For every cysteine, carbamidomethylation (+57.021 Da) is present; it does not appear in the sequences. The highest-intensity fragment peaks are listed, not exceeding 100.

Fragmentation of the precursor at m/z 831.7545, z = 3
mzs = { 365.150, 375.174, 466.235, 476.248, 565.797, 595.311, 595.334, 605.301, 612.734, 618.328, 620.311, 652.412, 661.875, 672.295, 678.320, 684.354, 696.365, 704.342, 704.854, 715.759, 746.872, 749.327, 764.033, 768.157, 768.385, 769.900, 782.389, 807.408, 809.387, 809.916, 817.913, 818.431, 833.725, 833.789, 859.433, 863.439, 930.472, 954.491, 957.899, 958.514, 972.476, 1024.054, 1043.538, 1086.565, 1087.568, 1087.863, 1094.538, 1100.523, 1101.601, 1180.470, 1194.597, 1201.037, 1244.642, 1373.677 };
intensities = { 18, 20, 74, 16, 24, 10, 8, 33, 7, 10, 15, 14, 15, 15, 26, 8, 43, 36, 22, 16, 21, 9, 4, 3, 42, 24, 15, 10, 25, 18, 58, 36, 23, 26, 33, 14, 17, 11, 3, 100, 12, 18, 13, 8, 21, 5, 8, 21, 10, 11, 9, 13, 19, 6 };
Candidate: YRGVEPDLLSNYQVYTGMIFK
Conf.: very high
Mods: none
Mass error: +0.3 ppm
Intensity explained: 46%
Bonds covered: 11 of 20
Observed mass: 2492.242 Da
Residues whose order the peaks leave open: Y1-E5, P6-L8, G17-I19, F20-K21
Peak identities:
m/z 595.334: y5
m/z 696.365: y6
m/z 859.433: y7
m/z 958.514: y8
m/z 1086.565: y9
m/z 782.389: y13(2+)
m/z 605.301: b5
m/z 930.472: b8
m/z 1043.538: b9
m/z 565.797: b10(2+)
m/z 1244.642: b11
m/z 704.342: b12(2+)
m/z 768.385: b13(2+)
m/z 817.913: b14(2+)
m/z 1100.523: b19(2+)
m/z 684.354: b6-H2O
m/z 809.387: b14-NH3(2+)

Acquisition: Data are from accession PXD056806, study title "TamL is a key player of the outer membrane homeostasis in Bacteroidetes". organism=Flavobacterium johnsoniae. The sample: medium: CYE medium. Protease for the digest: trypsin. Source instrument: timsTOF Pro.